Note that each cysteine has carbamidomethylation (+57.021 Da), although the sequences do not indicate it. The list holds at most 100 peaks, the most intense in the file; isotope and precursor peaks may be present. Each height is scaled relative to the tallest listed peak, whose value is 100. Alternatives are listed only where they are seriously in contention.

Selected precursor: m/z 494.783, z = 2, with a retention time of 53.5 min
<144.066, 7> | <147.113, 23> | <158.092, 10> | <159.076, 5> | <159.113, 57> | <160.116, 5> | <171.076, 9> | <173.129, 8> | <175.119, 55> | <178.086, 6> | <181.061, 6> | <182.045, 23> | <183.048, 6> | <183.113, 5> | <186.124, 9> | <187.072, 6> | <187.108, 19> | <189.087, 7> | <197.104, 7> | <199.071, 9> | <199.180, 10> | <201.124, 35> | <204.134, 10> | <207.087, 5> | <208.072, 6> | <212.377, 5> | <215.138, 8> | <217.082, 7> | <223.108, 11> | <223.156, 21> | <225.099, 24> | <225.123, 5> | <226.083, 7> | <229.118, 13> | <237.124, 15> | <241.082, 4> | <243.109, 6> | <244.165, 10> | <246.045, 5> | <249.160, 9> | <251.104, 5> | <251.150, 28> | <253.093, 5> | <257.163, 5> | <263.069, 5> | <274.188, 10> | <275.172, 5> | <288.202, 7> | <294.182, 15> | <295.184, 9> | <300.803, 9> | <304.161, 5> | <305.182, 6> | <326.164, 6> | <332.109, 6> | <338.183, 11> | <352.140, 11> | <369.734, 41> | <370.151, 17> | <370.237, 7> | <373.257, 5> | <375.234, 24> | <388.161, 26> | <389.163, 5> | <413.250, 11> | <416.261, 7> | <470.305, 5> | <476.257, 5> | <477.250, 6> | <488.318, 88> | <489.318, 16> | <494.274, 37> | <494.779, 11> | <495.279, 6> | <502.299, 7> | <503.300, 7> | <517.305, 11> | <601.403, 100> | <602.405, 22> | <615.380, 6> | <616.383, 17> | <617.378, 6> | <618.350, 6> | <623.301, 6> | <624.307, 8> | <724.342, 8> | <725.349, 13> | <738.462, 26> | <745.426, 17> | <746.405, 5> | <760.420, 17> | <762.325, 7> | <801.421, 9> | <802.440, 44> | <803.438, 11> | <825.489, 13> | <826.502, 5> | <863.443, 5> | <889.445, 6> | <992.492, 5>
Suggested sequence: YSHLLTVR
Estimated confidence: 99%
Other candidates: none found
PTMs: none | Formula: C45H73N13O12 | Theoretical neutral mass: 987.5502 Da | Matched intensity: 39% | Cleavages seen: 7 of 7 | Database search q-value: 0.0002 | Protein match: N-fatty-acyl-amino acid synthase/hydrolase PM20D1 (Pm20d1, A6IC31) | Observed mass: 987.551 Da
Matched peaks:
mz,ion
158.092,y1-NH3
175.119,y1
223.108,a2
251.104,b2
257.163,y2-NH3
274.188,y2
338.183,internal SHL
369.734,y6++
370.151,b3-H2O
370.237,y6++ isotope
375.234,y3
388.161,b3
389.163,b3 isotope
413.250,y7++
470.305,y4-H2O
488.318,y4
489.318,y4 isotope
494.779,precursor++
495.279,precursor++ isotope
601.403,y5
602.405,y5 isotope
738.462,y6
825.489,y7

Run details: Source species: Rattus norvegicus. Proteolytic enzyme: trypsin. Mass spectrometer Q Exactive, fragmentation HCD.